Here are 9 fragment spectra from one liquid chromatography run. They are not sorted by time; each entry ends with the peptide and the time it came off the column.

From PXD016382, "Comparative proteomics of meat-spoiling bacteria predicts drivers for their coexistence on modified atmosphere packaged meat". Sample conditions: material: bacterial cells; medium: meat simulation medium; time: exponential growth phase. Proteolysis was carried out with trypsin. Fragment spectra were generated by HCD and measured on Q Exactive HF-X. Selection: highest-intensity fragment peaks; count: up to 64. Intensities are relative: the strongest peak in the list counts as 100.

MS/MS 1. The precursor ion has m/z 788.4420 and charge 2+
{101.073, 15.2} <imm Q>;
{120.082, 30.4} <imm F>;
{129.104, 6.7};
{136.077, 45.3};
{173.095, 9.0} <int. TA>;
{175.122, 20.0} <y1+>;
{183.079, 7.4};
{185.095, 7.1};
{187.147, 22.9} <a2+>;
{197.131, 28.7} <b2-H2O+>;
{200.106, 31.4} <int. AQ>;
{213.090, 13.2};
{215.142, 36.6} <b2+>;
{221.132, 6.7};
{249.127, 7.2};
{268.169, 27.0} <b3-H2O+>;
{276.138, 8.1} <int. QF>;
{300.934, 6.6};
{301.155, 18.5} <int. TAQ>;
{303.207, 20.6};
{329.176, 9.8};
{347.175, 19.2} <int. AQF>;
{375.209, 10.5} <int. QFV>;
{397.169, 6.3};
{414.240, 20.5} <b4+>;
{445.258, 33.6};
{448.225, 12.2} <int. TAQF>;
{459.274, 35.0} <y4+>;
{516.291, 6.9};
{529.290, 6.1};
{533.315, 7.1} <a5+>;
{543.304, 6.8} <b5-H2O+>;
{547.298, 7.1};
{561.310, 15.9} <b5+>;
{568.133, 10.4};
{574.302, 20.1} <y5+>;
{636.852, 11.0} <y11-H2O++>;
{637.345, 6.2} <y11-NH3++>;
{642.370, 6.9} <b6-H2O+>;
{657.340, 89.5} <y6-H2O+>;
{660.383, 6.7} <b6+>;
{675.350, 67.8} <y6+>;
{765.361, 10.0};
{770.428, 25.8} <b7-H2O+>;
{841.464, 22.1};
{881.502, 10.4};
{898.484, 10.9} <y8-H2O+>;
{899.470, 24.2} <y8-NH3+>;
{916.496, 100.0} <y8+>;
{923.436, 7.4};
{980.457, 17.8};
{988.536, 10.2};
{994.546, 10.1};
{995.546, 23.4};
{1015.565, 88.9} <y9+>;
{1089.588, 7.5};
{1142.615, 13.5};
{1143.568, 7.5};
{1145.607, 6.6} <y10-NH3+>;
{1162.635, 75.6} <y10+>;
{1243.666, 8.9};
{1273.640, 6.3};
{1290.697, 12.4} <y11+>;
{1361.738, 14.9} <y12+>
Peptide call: LTAQFVQITDNGLR
Match probability: 0.99
Probably co-isolated: GALHDEAASAGYETFAIPDGVGGR, charge 3, m/z 787.72; its peaks: y5+ 445.258, b8+ 765.361, y9+ 841.464, b10+ 923.436, b11+ 980.457, y10+ 988.536, y11+ 1089.588
RT (min): 52.1

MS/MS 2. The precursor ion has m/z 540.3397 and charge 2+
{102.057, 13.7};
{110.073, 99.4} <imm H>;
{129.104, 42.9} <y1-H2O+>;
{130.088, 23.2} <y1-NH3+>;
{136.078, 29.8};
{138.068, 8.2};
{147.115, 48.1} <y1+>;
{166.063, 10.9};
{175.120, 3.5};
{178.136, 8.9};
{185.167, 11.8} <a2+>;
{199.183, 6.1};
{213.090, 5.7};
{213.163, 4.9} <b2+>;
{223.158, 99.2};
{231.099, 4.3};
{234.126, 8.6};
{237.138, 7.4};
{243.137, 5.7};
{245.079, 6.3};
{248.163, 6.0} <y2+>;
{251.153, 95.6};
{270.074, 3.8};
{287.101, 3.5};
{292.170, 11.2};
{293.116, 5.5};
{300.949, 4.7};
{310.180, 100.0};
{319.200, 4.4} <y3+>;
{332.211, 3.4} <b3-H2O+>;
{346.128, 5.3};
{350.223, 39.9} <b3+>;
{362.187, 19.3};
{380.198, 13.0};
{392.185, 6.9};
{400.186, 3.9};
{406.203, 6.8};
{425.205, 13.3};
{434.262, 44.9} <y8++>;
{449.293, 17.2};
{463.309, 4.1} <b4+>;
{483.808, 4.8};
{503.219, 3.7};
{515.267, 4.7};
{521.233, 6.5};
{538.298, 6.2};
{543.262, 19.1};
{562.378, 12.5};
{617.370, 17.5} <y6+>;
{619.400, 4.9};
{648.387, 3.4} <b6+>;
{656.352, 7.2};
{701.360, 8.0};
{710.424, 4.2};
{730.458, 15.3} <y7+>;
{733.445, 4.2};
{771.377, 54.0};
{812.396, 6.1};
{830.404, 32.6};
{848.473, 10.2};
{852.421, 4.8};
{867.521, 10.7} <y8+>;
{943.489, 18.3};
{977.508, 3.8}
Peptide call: IVHLGQIATK
Match probability: 0.99
RT (min): 36.5

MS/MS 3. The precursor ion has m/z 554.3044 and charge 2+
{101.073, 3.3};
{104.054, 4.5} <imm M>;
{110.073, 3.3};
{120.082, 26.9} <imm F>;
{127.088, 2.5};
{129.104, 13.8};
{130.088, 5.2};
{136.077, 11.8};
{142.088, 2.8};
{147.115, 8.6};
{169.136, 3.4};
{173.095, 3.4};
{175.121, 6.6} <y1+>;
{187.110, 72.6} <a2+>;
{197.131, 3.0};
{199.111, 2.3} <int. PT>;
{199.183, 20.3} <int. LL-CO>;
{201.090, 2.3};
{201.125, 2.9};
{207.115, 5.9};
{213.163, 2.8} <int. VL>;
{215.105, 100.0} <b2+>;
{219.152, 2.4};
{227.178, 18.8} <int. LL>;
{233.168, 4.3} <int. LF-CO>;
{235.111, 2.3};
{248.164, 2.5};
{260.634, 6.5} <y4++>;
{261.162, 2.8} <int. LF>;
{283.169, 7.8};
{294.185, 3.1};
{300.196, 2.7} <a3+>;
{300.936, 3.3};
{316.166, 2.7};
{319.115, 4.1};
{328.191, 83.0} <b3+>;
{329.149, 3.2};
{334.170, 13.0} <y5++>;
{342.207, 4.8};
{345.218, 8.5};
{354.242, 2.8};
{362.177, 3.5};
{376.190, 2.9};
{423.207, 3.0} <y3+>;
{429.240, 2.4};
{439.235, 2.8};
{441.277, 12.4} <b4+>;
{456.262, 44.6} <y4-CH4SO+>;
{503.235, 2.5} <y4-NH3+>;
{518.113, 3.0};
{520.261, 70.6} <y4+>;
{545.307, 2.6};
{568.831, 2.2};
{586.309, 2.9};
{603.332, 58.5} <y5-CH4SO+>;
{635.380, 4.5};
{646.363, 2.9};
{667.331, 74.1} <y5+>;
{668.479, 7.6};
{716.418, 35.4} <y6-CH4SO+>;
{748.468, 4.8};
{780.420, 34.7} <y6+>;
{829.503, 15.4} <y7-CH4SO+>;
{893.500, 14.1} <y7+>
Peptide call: DVLLFPTM(ox)R
Match probability: 0.99
RT (min): 53.2

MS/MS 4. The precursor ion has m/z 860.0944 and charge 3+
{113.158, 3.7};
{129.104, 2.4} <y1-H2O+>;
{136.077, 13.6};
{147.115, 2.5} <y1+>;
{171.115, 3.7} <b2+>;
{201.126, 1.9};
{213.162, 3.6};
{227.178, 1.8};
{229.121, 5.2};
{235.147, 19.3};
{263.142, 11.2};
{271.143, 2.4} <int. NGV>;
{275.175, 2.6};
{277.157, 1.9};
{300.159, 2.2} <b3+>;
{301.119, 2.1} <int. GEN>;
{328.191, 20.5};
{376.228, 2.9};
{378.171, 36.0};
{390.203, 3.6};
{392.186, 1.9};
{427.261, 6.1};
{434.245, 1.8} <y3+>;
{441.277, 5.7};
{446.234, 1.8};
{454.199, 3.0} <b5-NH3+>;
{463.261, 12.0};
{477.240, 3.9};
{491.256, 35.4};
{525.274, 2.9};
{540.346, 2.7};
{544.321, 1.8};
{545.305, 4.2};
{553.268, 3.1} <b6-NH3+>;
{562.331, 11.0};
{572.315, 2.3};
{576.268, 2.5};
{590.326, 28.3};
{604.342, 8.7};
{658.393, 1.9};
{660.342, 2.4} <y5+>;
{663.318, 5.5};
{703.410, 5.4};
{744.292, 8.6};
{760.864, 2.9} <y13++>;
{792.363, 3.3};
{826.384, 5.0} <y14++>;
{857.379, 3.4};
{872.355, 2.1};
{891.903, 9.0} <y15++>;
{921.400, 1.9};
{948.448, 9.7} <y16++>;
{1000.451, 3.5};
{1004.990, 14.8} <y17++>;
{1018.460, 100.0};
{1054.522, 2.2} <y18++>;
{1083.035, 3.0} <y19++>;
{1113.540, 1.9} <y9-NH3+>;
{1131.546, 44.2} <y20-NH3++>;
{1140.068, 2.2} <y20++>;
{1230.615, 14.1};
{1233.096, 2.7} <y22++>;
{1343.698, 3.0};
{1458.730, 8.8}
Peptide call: IGENGVLLMMSDSTNAERPEWTK
Match probability: 0.99
RT (min): 55.2

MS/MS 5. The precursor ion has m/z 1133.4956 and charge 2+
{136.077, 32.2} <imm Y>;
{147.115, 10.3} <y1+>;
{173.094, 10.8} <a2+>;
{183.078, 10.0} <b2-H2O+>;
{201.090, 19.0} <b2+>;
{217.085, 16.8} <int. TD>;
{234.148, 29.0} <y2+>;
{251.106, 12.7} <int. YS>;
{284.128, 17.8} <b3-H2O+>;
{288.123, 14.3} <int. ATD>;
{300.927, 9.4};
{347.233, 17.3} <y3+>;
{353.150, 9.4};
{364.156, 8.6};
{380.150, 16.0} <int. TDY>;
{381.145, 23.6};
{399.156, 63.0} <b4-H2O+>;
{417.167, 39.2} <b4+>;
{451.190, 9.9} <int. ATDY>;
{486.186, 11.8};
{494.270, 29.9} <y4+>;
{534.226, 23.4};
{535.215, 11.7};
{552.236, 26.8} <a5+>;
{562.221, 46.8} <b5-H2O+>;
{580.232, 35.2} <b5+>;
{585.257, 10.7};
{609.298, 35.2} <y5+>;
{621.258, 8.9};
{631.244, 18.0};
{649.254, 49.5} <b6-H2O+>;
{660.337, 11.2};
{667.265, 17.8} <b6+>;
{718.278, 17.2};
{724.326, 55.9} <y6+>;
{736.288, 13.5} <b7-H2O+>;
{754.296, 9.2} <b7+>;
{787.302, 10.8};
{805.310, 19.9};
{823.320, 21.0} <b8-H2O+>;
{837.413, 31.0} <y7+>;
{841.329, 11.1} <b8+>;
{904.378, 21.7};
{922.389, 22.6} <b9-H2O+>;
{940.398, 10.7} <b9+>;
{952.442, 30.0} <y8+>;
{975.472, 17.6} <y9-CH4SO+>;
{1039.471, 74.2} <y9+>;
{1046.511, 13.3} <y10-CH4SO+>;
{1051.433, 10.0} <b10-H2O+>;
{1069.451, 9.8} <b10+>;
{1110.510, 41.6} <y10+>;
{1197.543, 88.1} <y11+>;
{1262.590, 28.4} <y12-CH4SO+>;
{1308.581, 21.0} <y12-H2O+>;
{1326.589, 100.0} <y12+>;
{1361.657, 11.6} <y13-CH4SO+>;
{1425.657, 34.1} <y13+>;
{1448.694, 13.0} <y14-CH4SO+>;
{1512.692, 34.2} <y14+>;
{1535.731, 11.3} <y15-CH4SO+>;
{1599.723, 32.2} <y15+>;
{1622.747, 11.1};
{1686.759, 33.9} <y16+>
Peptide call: EATDYSSSVESASDIDDM(ox)LSK
Match probability: 0.99
RT (min): 45.4

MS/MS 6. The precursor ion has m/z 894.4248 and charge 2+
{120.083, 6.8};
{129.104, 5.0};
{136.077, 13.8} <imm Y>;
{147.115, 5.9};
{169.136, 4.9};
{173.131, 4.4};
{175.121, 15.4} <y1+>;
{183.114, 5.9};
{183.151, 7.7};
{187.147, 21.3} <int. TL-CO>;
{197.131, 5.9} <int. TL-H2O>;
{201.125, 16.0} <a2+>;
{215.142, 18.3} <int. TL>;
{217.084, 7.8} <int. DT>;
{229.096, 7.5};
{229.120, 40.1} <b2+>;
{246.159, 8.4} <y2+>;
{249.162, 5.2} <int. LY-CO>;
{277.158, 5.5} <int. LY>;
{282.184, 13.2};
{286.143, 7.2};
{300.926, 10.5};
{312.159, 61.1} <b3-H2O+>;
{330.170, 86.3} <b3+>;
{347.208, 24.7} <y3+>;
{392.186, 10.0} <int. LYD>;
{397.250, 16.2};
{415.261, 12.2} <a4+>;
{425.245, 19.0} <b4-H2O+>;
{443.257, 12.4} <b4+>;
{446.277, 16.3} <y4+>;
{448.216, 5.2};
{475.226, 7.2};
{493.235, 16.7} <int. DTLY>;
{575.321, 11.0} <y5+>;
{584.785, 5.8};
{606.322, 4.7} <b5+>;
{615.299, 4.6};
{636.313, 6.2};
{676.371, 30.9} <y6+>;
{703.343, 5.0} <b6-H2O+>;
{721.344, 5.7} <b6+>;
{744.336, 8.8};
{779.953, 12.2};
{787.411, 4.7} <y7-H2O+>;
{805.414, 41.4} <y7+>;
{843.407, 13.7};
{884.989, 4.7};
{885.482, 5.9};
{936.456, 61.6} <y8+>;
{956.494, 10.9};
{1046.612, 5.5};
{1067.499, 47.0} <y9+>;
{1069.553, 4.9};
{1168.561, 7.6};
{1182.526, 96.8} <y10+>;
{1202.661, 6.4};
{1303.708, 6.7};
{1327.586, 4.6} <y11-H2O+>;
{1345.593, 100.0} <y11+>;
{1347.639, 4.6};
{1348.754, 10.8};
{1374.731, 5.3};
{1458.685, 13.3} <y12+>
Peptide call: IDTLYDMMETEVTAR
Match probability: 0.99
RT (min): 59.1

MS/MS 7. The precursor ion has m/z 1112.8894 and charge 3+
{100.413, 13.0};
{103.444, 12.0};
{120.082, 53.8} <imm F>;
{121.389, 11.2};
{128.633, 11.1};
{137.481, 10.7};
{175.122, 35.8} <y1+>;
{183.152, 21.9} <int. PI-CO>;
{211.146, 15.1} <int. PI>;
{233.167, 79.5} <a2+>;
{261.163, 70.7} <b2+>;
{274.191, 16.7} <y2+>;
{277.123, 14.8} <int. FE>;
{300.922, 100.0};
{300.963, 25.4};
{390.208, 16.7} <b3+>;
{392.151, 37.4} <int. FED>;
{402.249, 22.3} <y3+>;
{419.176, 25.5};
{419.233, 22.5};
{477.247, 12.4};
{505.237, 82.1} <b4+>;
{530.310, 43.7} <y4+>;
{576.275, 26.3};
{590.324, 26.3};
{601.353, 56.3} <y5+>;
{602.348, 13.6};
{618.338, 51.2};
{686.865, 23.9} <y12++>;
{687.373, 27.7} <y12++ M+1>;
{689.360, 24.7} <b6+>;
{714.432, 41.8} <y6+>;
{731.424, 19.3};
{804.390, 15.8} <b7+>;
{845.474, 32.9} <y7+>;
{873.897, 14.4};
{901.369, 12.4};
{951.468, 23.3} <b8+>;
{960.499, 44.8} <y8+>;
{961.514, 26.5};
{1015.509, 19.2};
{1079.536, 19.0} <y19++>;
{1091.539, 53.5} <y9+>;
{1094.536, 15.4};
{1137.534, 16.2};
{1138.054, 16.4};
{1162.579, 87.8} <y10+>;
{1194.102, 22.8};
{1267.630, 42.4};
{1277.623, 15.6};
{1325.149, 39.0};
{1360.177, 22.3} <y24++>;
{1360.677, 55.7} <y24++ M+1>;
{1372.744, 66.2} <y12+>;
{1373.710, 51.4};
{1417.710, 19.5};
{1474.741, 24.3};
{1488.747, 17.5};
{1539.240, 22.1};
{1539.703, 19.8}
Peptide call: IFEDIADFLDEKLGNEDPIAMDMLAQQVR
Match probability: 0.99
RT (min): 69.2

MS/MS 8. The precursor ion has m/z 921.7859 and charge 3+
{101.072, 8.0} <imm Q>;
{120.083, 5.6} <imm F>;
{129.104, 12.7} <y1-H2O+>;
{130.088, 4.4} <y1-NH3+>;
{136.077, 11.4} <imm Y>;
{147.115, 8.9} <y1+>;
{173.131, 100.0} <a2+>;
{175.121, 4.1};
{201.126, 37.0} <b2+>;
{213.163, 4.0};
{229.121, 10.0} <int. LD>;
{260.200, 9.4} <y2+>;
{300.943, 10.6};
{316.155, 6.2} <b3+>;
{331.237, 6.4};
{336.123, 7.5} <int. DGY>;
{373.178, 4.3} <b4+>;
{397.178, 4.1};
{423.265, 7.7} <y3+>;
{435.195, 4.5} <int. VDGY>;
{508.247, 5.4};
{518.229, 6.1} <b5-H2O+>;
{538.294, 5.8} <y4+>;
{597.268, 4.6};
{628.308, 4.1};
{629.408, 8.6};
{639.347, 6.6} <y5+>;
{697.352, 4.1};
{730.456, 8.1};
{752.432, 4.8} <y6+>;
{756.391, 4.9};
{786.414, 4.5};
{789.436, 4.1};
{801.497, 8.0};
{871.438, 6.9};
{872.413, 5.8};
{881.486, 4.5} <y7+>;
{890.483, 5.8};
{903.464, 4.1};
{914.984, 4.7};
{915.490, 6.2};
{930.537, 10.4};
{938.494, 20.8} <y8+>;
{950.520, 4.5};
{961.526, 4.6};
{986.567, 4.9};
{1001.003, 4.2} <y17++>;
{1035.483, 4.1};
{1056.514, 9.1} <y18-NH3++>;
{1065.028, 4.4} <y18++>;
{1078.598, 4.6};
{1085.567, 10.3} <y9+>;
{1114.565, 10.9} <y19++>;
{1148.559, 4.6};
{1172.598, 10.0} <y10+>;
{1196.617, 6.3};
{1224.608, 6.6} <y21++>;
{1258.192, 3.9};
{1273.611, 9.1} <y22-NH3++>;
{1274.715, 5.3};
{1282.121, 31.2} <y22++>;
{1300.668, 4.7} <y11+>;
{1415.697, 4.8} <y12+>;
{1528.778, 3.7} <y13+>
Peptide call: TVDGYVQTAHYLDQSFGELTDYLK
Match probability: 0.99
RT (min): 63.8

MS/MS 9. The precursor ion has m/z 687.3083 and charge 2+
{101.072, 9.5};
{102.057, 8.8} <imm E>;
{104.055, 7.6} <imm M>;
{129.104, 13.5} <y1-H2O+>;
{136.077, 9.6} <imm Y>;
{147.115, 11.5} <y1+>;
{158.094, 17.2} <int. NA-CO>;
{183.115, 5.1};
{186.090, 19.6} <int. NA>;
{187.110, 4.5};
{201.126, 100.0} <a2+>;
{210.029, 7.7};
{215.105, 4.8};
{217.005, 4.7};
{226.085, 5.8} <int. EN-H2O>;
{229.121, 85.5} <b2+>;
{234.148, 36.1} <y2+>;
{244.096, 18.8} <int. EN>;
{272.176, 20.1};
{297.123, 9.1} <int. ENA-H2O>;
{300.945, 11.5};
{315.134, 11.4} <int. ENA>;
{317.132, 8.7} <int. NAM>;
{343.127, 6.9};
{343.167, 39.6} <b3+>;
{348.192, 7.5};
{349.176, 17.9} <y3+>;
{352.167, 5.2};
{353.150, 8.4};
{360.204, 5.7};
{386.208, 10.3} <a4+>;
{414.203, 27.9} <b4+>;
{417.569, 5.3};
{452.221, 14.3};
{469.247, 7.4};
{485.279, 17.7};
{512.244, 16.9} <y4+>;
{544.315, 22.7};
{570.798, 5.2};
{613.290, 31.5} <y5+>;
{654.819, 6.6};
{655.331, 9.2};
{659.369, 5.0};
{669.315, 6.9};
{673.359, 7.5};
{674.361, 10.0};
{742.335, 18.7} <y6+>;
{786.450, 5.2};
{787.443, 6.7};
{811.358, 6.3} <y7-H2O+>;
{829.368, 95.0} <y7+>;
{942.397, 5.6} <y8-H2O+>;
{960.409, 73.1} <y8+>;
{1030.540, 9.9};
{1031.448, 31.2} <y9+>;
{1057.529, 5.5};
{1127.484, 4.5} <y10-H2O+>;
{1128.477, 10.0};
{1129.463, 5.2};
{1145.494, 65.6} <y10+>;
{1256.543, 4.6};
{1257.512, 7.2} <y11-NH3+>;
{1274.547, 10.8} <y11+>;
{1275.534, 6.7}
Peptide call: VENAMSETYDSK
Match probability: 0.99
Probably co-isolated: VDQDQIEPVNSK, charge 2, m/z 686.35; its peaks: b2+ 215.105, y3+ 348.192, y5+ 544.315, y6+ 673.359, y7+ 786.450
RT (min): 31.8